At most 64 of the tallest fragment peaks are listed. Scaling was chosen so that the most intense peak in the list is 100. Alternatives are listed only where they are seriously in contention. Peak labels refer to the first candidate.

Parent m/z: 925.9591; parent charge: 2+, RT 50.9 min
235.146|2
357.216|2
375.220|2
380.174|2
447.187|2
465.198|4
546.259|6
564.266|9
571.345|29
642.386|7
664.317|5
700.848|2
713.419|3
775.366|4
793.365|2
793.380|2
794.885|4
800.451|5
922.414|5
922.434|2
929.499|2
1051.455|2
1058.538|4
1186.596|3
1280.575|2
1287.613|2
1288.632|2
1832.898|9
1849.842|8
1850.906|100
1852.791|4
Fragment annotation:
y3 +EVK: 375.22
y5 +PV: 571.35
y6 +A: 642.39
y7 +A: 713.42
y8 +S: 800.45
y9 +E: 929.50
y10 +E: 1058.54
y11 +Q: 1186.60
y15++: 794.89
b4: 465.20
b5 +V: 564.27
b7 +TQ: 793.38
b8 +E: 922.41
b9 +E: 1051.46
b12 +SAA: 1280.58
y3-H2O: 357.22
b4-H2O: 447.19
b5-H2O: 546.26
b7-H2O: 775.37
a2: 235.15
precursor: 1850.91
Likeliest peptide: YVDSVTQEESAAPVEVK
Match confidence: secure, 99%
PTMs: none
Error: +4.9 ppm
Intensity explained: 84%
Bonds covered: 11 of 16
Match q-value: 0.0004
From protein: Phage protein (A0A6M4B7L5)
Residues the ladder does not order: Y1-V2, D3-S4, P13-V14, E15-K17

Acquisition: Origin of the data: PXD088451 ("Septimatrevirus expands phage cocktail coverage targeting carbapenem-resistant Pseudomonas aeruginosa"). Septimatrevirus and Pbunavirus phages were isolated and characterized for host range against carbapenem-resistant Pseudomonas aeruginosa, cytotoxicity and cocktail stability. Proteomics was used to characterize a purified phage preparation (virion proteins); a single run is deposited. enzyme=trypsin. Recorded on timsTOF HT.